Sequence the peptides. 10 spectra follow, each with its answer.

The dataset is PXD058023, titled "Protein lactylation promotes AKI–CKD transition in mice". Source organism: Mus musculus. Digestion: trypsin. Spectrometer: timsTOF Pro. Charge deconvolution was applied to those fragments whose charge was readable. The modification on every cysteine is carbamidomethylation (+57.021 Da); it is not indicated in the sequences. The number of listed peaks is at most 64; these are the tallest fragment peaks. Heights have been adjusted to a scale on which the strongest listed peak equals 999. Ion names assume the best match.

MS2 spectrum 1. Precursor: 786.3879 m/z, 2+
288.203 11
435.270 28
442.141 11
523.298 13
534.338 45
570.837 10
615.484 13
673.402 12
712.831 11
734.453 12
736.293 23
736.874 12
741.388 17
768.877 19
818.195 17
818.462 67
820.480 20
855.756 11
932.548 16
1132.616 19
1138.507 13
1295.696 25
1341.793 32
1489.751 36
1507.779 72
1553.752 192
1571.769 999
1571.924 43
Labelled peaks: 288.203 y2, 435.270 y3, 523.298 y8 2+, 534.338 y4, 736.293 b6-H2O, 818.462 y6, 1132.616 y9, 1295.696 y10, 1571.769 precursor
Leading candidate: EM[Oxidation]YSNIFHVFIR
Confidence: 90%
Competing matches: nothing close
Modifications: oxidation on M2 | Elemental formula: C73H106N18O19S | Explained intensity: 68% | Residues the ladder does not order: E1-M2, N5-I6, F7-H8, I11-R12

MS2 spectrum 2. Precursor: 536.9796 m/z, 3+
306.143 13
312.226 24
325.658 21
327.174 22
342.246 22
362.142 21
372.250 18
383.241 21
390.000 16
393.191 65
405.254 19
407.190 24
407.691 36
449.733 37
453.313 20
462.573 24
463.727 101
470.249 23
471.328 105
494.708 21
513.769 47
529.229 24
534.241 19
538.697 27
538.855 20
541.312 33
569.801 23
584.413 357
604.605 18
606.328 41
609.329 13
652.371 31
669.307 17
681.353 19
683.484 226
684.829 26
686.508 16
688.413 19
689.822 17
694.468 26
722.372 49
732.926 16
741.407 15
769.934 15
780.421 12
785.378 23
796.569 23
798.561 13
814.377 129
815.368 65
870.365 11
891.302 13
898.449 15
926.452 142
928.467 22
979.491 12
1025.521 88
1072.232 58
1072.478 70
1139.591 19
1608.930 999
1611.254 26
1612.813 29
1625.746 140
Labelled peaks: 312.226 int. VLV, 327.174 b5 2+, 342.246 y6 2+, 407.190 b6 2+, 463.727 b7 2+, 471.328 y4, 569.801 b9 2+, 584.413 y5, 683.484 y6, 796.569 y7, 926.452 b7, 1025.521 b8, 1608.930 precursor
Leading candidate: SFRVYCIVLVKPK
Confidence: 90%
Competing matches: nothing close
Modifications: only the fixed ones | Elemental formula: C76H125N19O17S | Explained intensity: 59% | Residues the ladder does not order: S1-Y5, V10-K13

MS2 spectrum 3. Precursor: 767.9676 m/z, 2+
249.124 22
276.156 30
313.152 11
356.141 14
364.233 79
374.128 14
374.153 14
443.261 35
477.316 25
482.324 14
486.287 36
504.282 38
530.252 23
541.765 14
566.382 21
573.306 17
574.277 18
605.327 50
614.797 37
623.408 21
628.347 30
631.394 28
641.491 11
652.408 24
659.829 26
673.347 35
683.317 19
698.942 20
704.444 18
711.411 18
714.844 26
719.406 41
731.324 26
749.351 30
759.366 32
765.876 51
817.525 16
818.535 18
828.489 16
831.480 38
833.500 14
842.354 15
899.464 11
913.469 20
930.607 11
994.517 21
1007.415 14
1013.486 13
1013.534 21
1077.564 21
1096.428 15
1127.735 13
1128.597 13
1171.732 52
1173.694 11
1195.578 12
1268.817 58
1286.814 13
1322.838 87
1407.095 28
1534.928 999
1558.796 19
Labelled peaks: 364.233 b3, 477.316 b4, 504.282 y4, 605.327 y5, 704.444 b6, 817.525 b7, 831.480 y7, 930.607 b8, 1534.928 precursor
Leading candidate: IHILNLLITSLER
Confidence: 90%
Competing matches: nothing close
Modifications: none | Elemental formula: C70H123N19O19 | Explained intensity: 50% | Residues the ladder does not order: I1-I3, N5-L6, S10-R13

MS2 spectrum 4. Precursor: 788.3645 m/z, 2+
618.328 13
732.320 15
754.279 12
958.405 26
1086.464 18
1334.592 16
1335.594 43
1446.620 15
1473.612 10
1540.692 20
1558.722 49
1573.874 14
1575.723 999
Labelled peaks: 618.328 b5, 958.405 y8, 1086.464 y9, 1334.592 y11, 1575.723 precursor
Leading candidate: IQTFQGDSDHNWK
Confidence: 90%
Competing matches: nothing close
Modifications: none | Elemental formula: C69H98N20O23 | Explained intensity: 86% | Residues the ladder does not order: I1-Q2, T3-F4, G6-K13

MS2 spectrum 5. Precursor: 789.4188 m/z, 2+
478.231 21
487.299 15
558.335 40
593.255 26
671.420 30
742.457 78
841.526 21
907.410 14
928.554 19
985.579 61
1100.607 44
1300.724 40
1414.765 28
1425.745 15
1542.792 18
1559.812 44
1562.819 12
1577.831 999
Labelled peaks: 478.231 b4, 593.255 b5, 985.579 y8, 1100.607 y9, 1300.724 y11, 1414.765 y12, 1577.831 precursor
Leading candidate: YNSLDLRIGLEER
Confidence: 90%
Competing matches: nothing close
Modifications: none | Elemental formula: C68H112N20O23 | Explained intensity: 80% | Residues the ladder does not order: S3-L4, L6-R13

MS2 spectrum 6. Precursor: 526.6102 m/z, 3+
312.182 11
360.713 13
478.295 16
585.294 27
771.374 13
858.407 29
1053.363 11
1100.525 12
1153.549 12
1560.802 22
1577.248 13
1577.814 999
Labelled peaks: 312.182 y2, 360.713 b6 2+, 478.295 b4, 585.294 y4, 771.374 y5, 858.407 y6, 1100.525 y8, 1153.549 b9, 1577.814 precursor
Leading candidate: ALRHLESWCIHR
Confidence: 90%
Competing matches: nothing close
Modifications: only the fixed ones | Elemental formula: C69H108N24O17S | Explained intensity: 96% | Residues the ladder does not order: A1-H4, L5-E6, H11-R12

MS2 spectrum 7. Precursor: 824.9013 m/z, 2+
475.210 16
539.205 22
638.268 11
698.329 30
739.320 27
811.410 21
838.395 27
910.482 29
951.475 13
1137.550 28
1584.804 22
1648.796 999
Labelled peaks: 475.210 y4-CH4SO, 539.205 y4, 638.268 y5, 698.329 b5, 739.320 y6, 811.410 b6, 838.395 y7, 910.482 b7, 951.475 y8, 1137.550 y9, 1648.796 precursor
Leading candidate: VPEWWLVTVGCM[Oxidation]R
Confidence: 99%
Competing matches: nothing close
Modifications: oxidation on M12 | Elemental formula: C75H113N19O19S2 | Explained intensity: 98% | Residues the ladder does not order: V1-W4, G10-R13

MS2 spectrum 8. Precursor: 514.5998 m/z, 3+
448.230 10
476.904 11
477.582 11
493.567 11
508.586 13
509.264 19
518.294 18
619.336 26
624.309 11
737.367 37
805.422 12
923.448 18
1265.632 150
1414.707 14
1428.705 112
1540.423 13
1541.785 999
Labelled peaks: 476.904 y12 3+, 518.294 y5, 619.336 y6, 624.309 y11-H2O 2+, 737.367 b6, 805.422 y7, 923.448 b7, 1265.632 y11, 1428.705 y12, 1541.785 precursor
Leading candidate: IYVHSHWTVSGQK
Confidence: 90%
Competing matches: nothing close
Modifications: none | Elemental formula: C71H104N20O19 | Explained intensity: 94% | Residues the ladder does not order: V3-H6, V9-K13

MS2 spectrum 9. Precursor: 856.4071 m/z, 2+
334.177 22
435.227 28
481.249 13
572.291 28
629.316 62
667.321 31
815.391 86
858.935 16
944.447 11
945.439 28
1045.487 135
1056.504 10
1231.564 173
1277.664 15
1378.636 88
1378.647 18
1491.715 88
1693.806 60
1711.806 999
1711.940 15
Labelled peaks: 334.177 b3, 435.227 y3, 481.249 b4, 572.291 y4, 629.316 y5, 667.321 b5, 815.391 y6, 944.447 y7, 1045.487 y8, 1231.564 y9, 1378.636 y10, 1491.715 y11, 1711.806 precursor
Leading candidate: GYLFWTEWGHYPR
Confidence: 99%
Competing matches: nothing close
Modifications: none | Elemental formula: C85H106N20O19 | Explained intensity: 92% | Residues the ladder does not order: G1-Y2, Y11-R13

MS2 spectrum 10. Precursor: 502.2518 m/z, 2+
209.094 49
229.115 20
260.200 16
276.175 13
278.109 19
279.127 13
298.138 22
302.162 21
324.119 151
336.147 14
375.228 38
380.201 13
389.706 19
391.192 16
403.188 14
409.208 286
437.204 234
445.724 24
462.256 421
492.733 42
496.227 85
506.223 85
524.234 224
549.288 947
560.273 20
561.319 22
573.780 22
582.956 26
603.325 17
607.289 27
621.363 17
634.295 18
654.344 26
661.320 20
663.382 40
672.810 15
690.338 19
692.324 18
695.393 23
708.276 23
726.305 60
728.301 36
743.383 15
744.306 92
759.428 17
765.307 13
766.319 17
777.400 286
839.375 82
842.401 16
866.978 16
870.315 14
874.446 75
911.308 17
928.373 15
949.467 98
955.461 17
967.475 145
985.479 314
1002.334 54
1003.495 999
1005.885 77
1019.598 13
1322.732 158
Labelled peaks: 209.094 b2-H2O, 260.200 y2, 324.119 b3-H2O, 375.228 y3, 380.201 y7-H2O 2+, 437.204 b4-H2O, 462.256 y4, 524.234 b5-H2O, 549.288 y5, 726.305 b7-H2O, 744.306 b7, 777.400 y7, 839.375 b8-H2O, 874.446 y8, 1003.495 precursor
Leading candidate: EPDLSSDIK
Confidence: 95%
Competing matches: nothing close
Modifications: none | Elemental formula: C42H70N10O18 | Explained intensity: 64% | Residues the ladder does not order: D3-L4, I8-K9